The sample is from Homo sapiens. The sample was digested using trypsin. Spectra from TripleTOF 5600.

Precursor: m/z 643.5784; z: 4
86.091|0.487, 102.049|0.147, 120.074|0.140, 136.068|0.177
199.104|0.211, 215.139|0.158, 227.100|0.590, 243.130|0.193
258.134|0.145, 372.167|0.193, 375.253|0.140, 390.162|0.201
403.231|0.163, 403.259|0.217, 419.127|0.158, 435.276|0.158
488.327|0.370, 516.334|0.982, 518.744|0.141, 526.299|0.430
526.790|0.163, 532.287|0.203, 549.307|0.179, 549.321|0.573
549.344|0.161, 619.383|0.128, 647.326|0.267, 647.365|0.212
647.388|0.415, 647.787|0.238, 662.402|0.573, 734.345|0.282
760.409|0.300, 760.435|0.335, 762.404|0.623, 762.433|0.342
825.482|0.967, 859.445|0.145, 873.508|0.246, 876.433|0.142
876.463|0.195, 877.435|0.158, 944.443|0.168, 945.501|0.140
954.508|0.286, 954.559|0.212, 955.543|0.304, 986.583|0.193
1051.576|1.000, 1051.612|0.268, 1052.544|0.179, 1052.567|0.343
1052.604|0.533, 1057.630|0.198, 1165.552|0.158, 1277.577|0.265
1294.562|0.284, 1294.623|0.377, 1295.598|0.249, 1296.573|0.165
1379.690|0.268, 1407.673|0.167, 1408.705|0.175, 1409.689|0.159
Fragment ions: y3 +FIR at 435.276 | y4 +N at 549.321 | y5 +L at 662.402 | y6 +Y at 825.482 | y7 +E at 954.508 | y8 +P at 1051.576 | b4 at 516.334 | b5 +M at 647.365 | b6 +D at 762.404 | b7 +N at 876.433 | b8^2+ +C(+57.02) at 518.744 | b10 +EE at 1294.562 | b10^2+ at 647.787 | b11 +L at 1407.673 | y4-NH3 at 532.287 | a3 at 375.253 | a5 at 619.383 | internal C(+57.02)EE at 419.127 | b7 isotope at 877.435
Best match: RVFIMDNC(+57.02)EELIPEYLNFIR
Confidence in the match: very high
Not ruled out: -
PTMs: carbamidomethylation on C8 | Calculated mass: 2570.2662 Da | Explained intensity: 39% | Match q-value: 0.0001 | Species: Homo sapiens